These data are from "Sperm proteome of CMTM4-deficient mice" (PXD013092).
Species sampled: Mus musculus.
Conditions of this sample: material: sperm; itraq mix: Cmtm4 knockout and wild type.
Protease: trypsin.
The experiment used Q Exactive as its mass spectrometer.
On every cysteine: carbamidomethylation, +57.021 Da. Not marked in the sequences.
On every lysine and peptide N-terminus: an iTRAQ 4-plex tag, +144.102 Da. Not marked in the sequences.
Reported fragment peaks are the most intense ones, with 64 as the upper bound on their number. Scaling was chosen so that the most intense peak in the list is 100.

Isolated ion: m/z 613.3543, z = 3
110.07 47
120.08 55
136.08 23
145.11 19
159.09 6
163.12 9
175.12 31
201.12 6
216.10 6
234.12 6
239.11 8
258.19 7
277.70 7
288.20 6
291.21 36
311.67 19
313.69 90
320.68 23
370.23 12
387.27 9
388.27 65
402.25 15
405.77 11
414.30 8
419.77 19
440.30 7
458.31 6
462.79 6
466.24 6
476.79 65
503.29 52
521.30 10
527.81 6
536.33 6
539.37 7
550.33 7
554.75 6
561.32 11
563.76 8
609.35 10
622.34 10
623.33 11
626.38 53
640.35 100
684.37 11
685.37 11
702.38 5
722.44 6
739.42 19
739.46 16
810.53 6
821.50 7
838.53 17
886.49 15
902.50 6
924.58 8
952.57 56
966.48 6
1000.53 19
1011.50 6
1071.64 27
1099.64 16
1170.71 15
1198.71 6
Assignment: IRPDIVNFVHTNLR (very high, 99%)
Chemical formula: C80[13C]3H136N25[15N]O21
Calculated monoisotopic mass: 1837.0444 Da
Mass error: -1.8 ppm
Explained intensity: 75%
Cleavages seen: 12 of 13
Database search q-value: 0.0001
Measured neutral mass: 1837.041 Da
Residues whose order the peaks leave open: P3-D4
Explained peaks:
ion	m/z
immonium H	110.07
immonium F	120.08
intact tag	145.11
y1+	175.12
internal TN	216.10
internal HT	239.11
b1+	258.19
y2+	288.20
y5-H2O++	311.67
b4++	313.69
y5++	320.68
b5++	370.23
y3+	402.25
b2+	414.30
b6++	419.77
internal HTNL	466.24
b7++	476.79
y4+	503.29
b8++	550.33
b4-NH3+	609.35
y5-H2O+	622.34
y5-NH3+	623.33
b4+	626.38
y5+	640.35
y6+	739.42
b5+	739.46
a6+	810.53
b6-NH3+	821.50
b6+	838.53
y7+	886.49
a7+	924.58
b7+	952.57
y8+	1000.53
a8+	1071.64
b8+	1099.64
a9+	1170.71
b9+	1198.71